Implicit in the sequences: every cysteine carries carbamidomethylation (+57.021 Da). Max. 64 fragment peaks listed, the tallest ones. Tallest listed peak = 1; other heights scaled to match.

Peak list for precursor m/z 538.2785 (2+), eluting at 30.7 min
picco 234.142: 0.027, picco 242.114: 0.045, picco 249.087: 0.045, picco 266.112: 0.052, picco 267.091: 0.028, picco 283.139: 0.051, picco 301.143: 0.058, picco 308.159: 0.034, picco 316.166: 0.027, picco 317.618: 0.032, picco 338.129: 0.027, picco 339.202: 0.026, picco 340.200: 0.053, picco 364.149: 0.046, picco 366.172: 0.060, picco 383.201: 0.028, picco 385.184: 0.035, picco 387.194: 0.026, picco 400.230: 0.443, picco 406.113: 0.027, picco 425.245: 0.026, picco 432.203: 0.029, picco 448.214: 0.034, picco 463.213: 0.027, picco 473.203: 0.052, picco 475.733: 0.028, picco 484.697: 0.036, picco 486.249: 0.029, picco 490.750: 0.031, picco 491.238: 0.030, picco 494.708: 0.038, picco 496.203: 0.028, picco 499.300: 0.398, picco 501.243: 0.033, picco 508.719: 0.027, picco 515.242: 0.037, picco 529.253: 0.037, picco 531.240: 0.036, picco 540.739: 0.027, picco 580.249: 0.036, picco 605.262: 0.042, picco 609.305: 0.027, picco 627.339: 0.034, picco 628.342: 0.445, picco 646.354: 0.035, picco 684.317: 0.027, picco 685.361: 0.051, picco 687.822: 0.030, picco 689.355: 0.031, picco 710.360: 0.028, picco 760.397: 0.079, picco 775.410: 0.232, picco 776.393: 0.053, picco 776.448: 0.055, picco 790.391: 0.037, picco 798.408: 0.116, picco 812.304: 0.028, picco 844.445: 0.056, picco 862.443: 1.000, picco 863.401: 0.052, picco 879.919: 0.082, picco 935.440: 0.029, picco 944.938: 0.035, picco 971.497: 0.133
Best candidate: NVSFEVPAGR, probability 99%
Modifications: none | Molecular formula: C47H74N14O15 | Precursor error: -3.1 ppm | Matched intensity: 54% | Cleavages seen: 5 of 9 | Organism: Caulobacter vibrioides
Labelled peaks: 862.443 y8 | 628.342 y6 | 400.230 y4 | 499.300 y5 | 775.410 y7 | 283.139 b3-H2O | 364.149 int SFE | 383.201 y4-NH3

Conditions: Organism of origin: Caulobacter vibrioides NA1000. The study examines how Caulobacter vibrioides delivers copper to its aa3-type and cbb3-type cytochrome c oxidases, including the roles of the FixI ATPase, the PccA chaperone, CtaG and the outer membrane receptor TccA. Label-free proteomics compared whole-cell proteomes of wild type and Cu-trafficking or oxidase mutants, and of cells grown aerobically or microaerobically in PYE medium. Proteolysis was carried out with trypsin. Instrument used: timsTOF Pro.